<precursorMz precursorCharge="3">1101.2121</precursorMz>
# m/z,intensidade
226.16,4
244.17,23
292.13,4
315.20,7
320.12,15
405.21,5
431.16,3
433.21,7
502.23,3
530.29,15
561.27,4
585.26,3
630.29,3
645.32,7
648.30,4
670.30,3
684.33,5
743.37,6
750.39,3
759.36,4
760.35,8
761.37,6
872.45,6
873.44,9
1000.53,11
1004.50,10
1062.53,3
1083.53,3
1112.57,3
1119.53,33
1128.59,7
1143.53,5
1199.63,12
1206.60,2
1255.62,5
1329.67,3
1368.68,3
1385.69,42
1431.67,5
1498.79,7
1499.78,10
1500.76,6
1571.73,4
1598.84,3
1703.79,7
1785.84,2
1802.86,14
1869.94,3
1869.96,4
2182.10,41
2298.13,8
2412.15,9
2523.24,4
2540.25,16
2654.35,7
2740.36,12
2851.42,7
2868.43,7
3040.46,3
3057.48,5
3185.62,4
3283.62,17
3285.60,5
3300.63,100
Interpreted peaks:
m/z 226.16: y2-H2O
m/z 244.17: y2
m/z 292.13: a3
m/z 315.20: y3
m/z 320.12: b3
m/z 405.21: a4
m/z 433.21: b4
m/z 530.29: y5
m/z 561.27: b5
m/z 585.26: internal-PSQSAN
m/z 630.29: b6-H2O
m/z 645.32: y6
m/z 648.30: b6
m/z 743.37: b7-H2O
m/z 759.36: y7
m/z 761.37: b7
m/z 872.45: y8
m/z 1000.53: y9
m/z 1004.50: b9
m/z 1119.53: b10
m/z 1128.59: y10
m/z 1199.63: y11
m/z 1206.60: y23^2+
m/z 1368.68: y13-NH3
m/z 1385.69: y13
m/z 1431.67: b13
m/z 1498.79: y14
m/z 1499.78: y14 13C
m/z 1571.73: b15-H2O
m/z 1703.79: b16
m/z 1785.84: b17-NH3
m/z 1802.86: b17
m/z 1869.96: y18
m/z 2182.10: y21
m/z 2412.15: y23
m/z 2523.24: y24-NH3
m/z 2540.25: y24
m/z 2740.36: y26
m/z 2851.42: y27-NH3
m/z 2868.43: y27
m/z 3040.46: b29-NH3
m/z 3057.48: b29
m/z 3185.62: y30
m/z 3300.63: p
Top candidate: N(deam)GFIQSLKDDPSQSANVLGEAQKLNDSQAPK at M+1
ID confidence: very likely, 90%
Formula: C140H226N40O52; Share of listed intensity explained: 83%; Backbone bonds with an ion: 22 of 30; Protein's organism: Staphylococcus aureus; Order not shown by the fragments: G2-F3, P11-Q13, S14-N16, G19-E20, S27-Q28, P30-K31

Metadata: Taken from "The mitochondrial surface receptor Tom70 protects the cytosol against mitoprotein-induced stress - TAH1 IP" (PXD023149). The sample under study is from Saccharomyces cerevisiae. Recorded for this sample: material: cell lysate; extract: GFP-Trap immunoprecipitate. The proteins underwent trypsin digestion. Spectra from Q Exactive HF. The software merged each recognised isotope cluster into one peak at charge 1.